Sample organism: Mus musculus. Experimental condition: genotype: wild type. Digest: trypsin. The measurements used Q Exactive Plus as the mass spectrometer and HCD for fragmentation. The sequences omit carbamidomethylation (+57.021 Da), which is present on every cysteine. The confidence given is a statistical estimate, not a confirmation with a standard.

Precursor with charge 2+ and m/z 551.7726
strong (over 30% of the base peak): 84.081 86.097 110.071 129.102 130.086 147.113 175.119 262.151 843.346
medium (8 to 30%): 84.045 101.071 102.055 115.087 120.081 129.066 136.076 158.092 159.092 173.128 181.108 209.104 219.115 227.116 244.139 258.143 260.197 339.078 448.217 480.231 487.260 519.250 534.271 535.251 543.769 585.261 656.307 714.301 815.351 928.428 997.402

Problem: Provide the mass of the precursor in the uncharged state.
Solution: First m/z − 1.00728, then × 2: 1101.531 Da.

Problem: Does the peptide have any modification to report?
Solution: No modifications to list.

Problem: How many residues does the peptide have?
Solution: Its length is 9 residues.

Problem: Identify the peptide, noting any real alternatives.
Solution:
1. SRPEDEELK, probability 0.99

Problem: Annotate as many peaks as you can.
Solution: 84.045 = imm(E-H2O), 84.081 = imm(K-NH3), 86.097 = imm(L/I), 102.055 = imm(E), 129.102 = y1-H2O+, 130.086 = y1-NH3+, 147.113 = y1+, 227.116 = b2-NH3+, 244.139 = b2+, 260.197 = y2+, 585.261 = b5+, 714.301 = b6+, 815.351 = a7+, 843.346 = b7+

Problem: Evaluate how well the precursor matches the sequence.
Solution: Theoretical m/z 551.7724; mass error +0.4 ppm.